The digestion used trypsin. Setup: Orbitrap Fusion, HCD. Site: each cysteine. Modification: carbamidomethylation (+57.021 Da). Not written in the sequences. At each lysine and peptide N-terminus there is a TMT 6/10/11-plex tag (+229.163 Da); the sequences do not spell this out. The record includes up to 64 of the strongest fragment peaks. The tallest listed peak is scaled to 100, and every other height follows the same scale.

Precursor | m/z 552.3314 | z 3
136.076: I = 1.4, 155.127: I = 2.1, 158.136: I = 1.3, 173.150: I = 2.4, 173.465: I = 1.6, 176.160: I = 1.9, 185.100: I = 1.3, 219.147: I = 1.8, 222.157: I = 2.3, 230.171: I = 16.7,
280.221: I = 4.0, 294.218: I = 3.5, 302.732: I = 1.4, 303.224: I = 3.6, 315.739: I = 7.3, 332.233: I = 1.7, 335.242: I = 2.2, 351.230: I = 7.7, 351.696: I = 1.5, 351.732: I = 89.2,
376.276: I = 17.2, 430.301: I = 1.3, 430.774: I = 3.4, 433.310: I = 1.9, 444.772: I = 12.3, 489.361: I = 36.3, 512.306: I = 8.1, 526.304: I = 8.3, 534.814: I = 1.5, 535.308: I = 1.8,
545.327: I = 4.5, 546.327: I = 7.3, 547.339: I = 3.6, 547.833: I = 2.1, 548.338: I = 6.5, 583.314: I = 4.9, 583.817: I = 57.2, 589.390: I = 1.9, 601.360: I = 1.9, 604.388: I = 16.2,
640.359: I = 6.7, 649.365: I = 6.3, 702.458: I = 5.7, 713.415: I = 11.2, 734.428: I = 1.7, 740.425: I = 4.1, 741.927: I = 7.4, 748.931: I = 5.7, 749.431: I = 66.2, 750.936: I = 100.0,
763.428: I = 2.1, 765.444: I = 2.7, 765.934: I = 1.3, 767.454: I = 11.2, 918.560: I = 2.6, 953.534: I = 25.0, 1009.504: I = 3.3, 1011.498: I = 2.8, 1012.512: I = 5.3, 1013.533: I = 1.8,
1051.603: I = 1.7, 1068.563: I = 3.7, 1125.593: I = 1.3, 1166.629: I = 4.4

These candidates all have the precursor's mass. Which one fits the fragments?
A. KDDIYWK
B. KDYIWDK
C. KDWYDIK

C; KDWYDIK. b and y ions with a match: 7 for A, 7 for B and 15 for C.

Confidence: 99%
Assignments:
- y1, 376.276
- y2, 489.361
- y3, 604.388
- y4, 767.454
- y5, 953.534
- y6, 1068.563
- b1++, 294.218
- b2, 702.458
- b2++, 351.732
- b3++, 444.772
- b4, 1051.603
- b4++, 526.304
- b5, 1166.629
- b5++, 583.817
- b6++, 640.359
- parent-H2O+++, 546.327
- imm Y, 136.076
- tag ion, 230.171